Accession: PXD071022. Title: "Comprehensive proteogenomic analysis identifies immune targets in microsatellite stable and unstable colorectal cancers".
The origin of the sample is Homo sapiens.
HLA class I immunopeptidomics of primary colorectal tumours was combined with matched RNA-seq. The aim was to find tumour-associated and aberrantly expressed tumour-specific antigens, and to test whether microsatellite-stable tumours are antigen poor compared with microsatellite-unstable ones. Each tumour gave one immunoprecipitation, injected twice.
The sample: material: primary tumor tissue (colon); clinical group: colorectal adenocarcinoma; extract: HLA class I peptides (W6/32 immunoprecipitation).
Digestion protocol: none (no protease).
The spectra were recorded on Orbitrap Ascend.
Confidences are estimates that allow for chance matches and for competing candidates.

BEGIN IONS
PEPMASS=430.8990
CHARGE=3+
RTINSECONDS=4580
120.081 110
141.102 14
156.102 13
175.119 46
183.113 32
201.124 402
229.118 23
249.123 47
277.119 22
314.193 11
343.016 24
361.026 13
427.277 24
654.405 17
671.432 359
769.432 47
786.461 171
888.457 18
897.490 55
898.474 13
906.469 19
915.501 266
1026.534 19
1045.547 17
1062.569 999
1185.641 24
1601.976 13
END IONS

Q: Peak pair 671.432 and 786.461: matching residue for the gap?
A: With a residue mass of 115.027, aspartate (D) matches the gap of 115.029.

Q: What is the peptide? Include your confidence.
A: DLFEDGGIIRR, 0.99

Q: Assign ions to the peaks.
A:
120.08	imm(F)
175.12	y1
201.12	a2
229.12	b2
249.12	internal FE-CO
277.12	internal FE
314.19	y2-NH3
427.28	y3-NH3
654.41	y6-NH3
671.43	y6
769.43	y7-NH3
786.46	y7
897.49	y8-H2O
898.47	y8-NH3
915.50	y8
1045.55	y9-NH3
1062.57	y9

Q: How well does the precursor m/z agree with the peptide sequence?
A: Using the theoretical m/z of 430.8982, one obtains an error of +1.8 ppm.

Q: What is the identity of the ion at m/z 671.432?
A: The peak at m/z 671.432 is the ion y6, which here means the last 6 residues (GGIIRR), charge 1+.